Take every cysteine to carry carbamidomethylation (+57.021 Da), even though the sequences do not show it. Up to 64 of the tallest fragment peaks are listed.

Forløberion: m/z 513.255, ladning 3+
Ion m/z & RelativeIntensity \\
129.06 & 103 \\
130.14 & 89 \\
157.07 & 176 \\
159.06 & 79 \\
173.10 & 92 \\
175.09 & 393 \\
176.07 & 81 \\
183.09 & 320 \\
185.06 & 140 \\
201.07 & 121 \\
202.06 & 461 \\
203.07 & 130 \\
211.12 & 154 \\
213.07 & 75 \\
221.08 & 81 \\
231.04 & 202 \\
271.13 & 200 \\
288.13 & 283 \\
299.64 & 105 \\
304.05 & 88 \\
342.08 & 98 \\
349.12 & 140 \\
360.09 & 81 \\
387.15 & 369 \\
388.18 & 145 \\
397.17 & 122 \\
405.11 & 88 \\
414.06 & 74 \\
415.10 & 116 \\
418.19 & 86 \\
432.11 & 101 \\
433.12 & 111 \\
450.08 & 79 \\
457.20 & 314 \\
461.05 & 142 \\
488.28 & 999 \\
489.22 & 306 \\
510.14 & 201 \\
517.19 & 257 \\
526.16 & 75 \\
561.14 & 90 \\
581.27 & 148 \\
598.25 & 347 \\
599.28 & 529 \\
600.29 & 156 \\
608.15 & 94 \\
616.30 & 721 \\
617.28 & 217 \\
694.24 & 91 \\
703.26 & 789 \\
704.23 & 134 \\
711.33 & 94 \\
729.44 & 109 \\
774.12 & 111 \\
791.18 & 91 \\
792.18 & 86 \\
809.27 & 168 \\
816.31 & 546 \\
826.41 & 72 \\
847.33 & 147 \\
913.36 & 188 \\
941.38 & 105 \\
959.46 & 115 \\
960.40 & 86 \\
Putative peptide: SNFTEDDLQTVIR (almost certain)
Calculated mass: 1536.7420 Da; Matched intensity: 49%; Cleavages seen: 11 of 12; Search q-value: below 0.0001; Protein's organism: Trichodesmium erythraeum
Peaks accounted for: {"y1-H2O": 157.07, "y1": 175.09, "b2-NH3": 185.06, "b2": 202.06, "y2-NH3": 271.13, "y2": 288.13, "b3": 349.12, "y3": 387.15, "b7^2": 405.11, "b4-H2O": 432.11, "b4-NH3": 433.12, "b4": 450.08, "y4": 488.28, "y4+i": 489.22, "b9^2": 526.16, "y5-NH3": 599.28, "y5-NH3+i": 600.29, "y5": 616.30, "y5+i": 617.28, "b6": 694.24, "y6": 729.44, "b7": 809.27, "y7-H2O": 826.41, "y8": 959.46, "y8+i": 960.40}

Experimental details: Origin (species): Trichodesmium erythraeum IMS101. Sample details: strain: IMS101. The proteins underwent trypsin digestion. For these measurements the instrument was Orbitrap Fusion. Fragment masses are of low resolution, good to about 0.5 m/z.